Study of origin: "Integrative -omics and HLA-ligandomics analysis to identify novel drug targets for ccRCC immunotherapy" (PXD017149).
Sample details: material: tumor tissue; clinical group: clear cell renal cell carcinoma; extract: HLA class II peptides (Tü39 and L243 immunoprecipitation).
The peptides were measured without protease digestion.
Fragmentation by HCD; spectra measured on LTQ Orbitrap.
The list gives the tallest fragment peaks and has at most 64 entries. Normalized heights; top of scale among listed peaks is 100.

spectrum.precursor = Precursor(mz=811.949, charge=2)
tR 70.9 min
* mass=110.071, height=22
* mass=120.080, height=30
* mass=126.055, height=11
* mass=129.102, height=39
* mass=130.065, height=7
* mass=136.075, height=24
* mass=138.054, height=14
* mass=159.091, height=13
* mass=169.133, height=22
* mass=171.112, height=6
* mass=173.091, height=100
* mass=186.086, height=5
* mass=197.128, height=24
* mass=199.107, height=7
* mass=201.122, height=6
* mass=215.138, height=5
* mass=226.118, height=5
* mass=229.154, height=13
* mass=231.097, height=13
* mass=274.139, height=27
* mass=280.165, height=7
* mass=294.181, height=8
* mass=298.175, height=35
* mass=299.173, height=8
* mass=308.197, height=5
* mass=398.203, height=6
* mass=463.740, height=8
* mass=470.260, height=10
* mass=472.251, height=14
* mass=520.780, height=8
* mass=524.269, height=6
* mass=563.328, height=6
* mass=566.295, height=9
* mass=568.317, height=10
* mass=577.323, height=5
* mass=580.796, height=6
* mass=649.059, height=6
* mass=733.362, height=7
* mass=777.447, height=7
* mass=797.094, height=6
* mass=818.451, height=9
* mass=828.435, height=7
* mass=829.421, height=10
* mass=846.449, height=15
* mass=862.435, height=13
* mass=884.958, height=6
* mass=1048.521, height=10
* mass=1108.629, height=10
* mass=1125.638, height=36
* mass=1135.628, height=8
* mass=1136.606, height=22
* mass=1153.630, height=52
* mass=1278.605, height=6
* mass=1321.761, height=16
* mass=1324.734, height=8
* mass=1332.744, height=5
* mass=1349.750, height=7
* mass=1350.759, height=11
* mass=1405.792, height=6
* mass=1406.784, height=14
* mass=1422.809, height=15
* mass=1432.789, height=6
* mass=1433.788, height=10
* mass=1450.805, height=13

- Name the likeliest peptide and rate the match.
  QGLYDRLPPLPVTPG - firm

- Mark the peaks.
  - y2, 173.091
- y3, 274.139
- y5, 470.260
- y8, 777.447
- y12, 1324.734
- b2, 186.086
- b3, 299.173
- b6, 733.362
- b7, 846.449
- b8++, 472.251
- b9++, 520.780
- b10, 1153.630
- b10++, 577.323
- b12, 1349.750
- b13, 1450.805
- b7-H2O, 828.435
- b7-NH3, 829.421
- b8-NH3++, 463.740
- b10-H2O, 1135.628
- b10-NH3, 1136.606
- b10-H2O++, 568.317
- b12-NH3, 1332.744
- b13-H2O, 1432.789
- b13-NH3, 1433.788
- a7, 818.451
- a10, 1125.638
- a12, 1321.761
- a13, 1422.809
- internal PV-CO, 169.133
- internal GL, 171.112
- internal PV, 197.128
- internal TP, 199.107
- internal VT, 201.122
- internal PVT-H2O, 280.165
- internal PVT, 298.175
- internal LPP, 308.197
- immonium Y, 136.075
- b12 isotope, 1350.759

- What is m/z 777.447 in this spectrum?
  The annotation at m/z 777.447 is y8, which stands for the last 8 residues (PPLPVTPG), charge 1+.